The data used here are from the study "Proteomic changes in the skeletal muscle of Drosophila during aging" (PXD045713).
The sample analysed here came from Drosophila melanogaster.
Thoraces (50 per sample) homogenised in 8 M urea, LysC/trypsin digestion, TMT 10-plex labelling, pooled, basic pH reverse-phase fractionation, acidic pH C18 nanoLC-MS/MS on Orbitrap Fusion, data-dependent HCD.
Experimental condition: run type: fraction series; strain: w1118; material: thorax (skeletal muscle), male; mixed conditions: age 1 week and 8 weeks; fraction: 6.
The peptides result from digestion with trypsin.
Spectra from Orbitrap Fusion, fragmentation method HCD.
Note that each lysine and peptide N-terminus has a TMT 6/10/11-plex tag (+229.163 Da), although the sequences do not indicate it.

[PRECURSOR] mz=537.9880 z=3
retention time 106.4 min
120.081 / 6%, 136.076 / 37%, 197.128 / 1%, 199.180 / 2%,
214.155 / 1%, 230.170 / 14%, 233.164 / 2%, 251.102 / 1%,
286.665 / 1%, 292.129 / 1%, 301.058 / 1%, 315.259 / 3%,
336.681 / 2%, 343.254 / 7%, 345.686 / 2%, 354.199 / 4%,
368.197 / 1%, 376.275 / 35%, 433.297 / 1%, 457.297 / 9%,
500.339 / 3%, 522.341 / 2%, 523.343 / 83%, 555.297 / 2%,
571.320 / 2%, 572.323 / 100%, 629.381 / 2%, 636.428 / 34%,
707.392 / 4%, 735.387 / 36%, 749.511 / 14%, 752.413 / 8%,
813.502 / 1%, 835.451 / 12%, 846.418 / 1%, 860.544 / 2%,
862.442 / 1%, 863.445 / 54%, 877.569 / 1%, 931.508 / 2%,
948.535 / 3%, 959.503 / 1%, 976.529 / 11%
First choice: INDYQLLFK
Estimated probability: 99%
Chemical formula: C71[13C]8H124N14[15N]2O19; Monoisotopic mass: 1610.9438 Da; Intensity explained: 92%; Taxon: Drosophila melanogaster; Residues the ladder does not order: none
Marked peaks: 376.28 = y1, 523.34 = y2, 636.43 = y3, 749.51 = y4, 877.57 = y5, 343.25 = b1, 457.30 = b2, 572.32 = b3, 735.39 = b4, 863.45 = b5, 976.53 = b6, 860.54 = y5-NH3, 555.30 = b3-NH3, 846.42 = b5-NH3, 959.50 = b6-NH3, 315.26 = a1, 707.39 = a4, 835.45 = a5, 948.54 = a6, 292.13 = internal YQ, 120.08 = imm F, 136.08 = imm Y, 230.17 = whole tag